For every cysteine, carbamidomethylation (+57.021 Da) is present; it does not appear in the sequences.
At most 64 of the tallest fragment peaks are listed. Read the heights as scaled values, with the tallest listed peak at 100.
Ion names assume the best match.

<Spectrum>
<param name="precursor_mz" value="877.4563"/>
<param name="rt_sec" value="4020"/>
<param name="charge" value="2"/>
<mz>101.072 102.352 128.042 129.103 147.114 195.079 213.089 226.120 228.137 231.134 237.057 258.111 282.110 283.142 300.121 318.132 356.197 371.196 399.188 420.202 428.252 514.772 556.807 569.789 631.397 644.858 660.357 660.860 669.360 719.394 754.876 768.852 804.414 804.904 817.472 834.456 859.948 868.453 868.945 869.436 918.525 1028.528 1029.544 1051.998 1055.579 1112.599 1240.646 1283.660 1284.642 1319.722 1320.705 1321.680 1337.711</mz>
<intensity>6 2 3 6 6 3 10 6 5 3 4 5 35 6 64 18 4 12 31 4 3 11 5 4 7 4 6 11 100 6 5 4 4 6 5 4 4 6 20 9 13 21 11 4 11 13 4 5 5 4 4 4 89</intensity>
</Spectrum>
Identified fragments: 147.11: y1 | 631.40: y5 | 817.47: y6 | 918.53: y7 | 1055.58: y8 | 1112.60: y9 | 556.81: y9²⁺ | 1240.65: y10 | 1337.71: y11 | 669.36: y11²⁺ | 318.13: b3 | 754.88: b13²⁺ | 804.41: b14²⁺ | 129.10: y1-H2O | 1319.72: y11-H2O | 1320.71: y11-NH3 | 660.36: y11-H2O²⁺ | 660.86: y11-NH3²⁺ | 213.09: b2-H2O | 300.12: b3-H2O | 399.19: b4-H2O | 868.45: prec-H2O²⁺ | 868.95: prec-NH3²⁺ | 226.12: internal PQ | 283.14: internal PQG | 420.20: internal PQGH | 101.07: imm. Q
Assignment: [Acetyl]-STSVPQGHTWTQRVK
P(correct): 99%
PTMs: acetylation on the N-terminus
Molecular formula: C76H120N24O24
Monoisotopic mass: 1752.8907 Da
Precursor mass error: +4.2 ppm
Bonds covered: 10 of 14
Protein match: Cytochrome c oxidase assembly factor 4 homolog, mitochondrial (COA4, Q9NYJ1)
Position in protein: 2-16

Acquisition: Taxonomy: Homo sapiens. Sample details: method: Q Exactive, LC-MS/MS. Proteins were digested with trypsin. Spectra were acquired by HCD fragmentation.